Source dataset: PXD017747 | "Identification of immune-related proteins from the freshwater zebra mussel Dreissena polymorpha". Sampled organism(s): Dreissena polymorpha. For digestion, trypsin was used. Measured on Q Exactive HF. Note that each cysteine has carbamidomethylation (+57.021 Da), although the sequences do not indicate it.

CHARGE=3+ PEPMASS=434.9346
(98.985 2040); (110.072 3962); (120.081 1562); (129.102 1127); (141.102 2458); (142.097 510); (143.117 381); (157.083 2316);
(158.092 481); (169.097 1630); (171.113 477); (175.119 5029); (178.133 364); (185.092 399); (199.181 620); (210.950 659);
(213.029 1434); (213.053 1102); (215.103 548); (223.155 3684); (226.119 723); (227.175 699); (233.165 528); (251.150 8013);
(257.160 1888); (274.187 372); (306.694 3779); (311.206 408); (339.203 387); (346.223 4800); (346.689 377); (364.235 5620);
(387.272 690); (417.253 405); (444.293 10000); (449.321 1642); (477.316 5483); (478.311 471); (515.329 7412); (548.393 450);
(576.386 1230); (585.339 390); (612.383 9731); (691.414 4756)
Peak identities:
* 110.072 = imm. H
* 141.102 = int PA-CO
* 143.117 = int GI-CO
* 158.092 = y1-NH3
* 169.097 = int PA
* 171.113 = int GI
* 175.119 = y1
* 199.181 = int LL-CO
* 215.103 = int VD
* 223.155 = a2
* 226.119 = int PAG
* 227.175 = int LL
* 251.150 = b2
* 257.160 = y2-NH3
* 274.187 = y2
* 306.694 = y6 2+
* 339.203 = int PAGI
* 346.223 = b3-H2O
* 364.235 = b3
* 387.272 = y3
* 444.293 = y4
* 449.321 = a4
* 477.316 = b4
* 515.329 = y5
* 548.393 = a5
* 576.386 = b5
* 612.383 = y6
* 691.414 = b6
Potential peptides:
* HLLLVDPAGIVR | 99%
Modifications: none; Chemical formula: C60H103N17O15; Monoisotopic mass: 1301.7820 Da; Precursor mass error: +0.0 ppm; Matched intensity: 86%; Bonds covered: 10 of 11; Species: Dreissena polymorpha; Measured neutral mass: 1301.782 Da; Order not fixed by the main ion series: H1-L2